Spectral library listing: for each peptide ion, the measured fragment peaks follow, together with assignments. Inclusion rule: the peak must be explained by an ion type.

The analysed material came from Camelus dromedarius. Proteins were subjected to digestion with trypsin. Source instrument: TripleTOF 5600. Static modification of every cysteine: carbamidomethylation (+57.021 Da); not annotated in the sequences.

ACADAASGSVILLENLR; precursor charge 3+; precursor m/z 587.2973
• 232.068(74) = b2
• 402.231(121) = y3
• 531.273(544) = y4
• 644.362(694) = y5
• 757.447(999) = y6
• 773.270(253) = b9-H2O
• 791.292(170) = b9
• 853.527(56) = y7-NH3
• 870.519(434) = y7
• 872.331(308) = b10-H2O
• 890.342(370) = b10
• 969.620(49) = y8
• 985.426(145) = b11-H2O
• 1003.446(226) = b11
• 1116.543(96) = b12
• 1200.655(49) = y11
• 1229.616(124) = b13
• 1358.640(74) = b14
Estimated confidence: 99%

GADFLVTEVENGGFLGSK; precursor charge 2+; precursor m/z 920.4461
• 244.089(70) = b3
• 291.158(82) = y3
• 363.161(51) = a4
• 391.160(89) = b4
• 404.246(102) = y4
• 459.209(51) = int. TEVE
• 476.243(102) = a5
• 486.232(38) = b5-H2O
• 504.235(227) = b5
• 575.312(51) = a6
• 603.307(212) = b6
• 665.349(70) = y7
• 686.340(50) = b7-H2O
• 704.343(103) = b7
• 779.392(183) = y8
• 815.367(140) = b8-H2O
• 833.387(52) = b8
• 890.429(76) = y9-H2O
• 908.431(252) = y9
• 911.444(65) = precursor-H2O++
• 932.466(91) = b9
• 1007.505(323) = y10
• 1043.472(27) = b10-H2O
• 1061.488(33) = b10
• 1118.541(33) = y11-H2O
• 1136.540(266) = y11
• 1219.569(110) = y12-H2O
• 1237.592(999) = y12
• 1336.661(471) = y13
• 1449.751(92) = y14
Estimated confidence: 99%